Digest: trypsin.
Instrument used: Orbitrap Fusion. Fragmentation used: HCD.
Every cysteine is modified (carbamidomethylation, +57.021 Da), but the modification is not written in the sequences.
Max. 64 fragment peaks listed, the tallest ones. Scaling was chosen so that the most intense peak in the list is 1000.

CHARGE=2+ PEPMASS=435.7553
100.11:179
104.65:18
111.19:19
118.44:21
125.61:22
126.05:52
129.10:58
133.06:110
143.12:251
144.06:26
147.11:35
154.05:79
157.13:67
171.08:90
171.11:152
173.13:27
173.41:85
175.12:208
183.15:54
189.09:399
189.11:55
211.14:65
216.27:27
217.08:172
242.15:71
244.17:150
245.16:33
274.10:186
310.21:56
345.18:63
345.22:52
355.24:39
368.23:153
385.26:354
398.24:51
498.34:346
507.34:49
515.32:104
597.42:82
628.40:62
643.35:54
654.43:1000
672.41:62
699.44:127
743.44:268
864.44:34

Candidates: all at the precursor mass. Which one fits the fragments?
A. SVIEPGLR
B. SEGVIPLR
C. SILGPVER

B
A count of matched b and y ions gives 2 for A, 6 for B and 1 for C.

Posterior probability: 99%
Fragment annotation:
- 175.12: y(1)
- 183.15: int(IP-CO)
- 189.09: a(2)
- 211.14: int(IP)
- 217.08: b(2)
- 274.10: b(3)
- 310.21: int(VIP)
- 368.23: y(3)-NH3
- 385.26: y(3)
- 498.34: y(4)
- 654.43: y(6)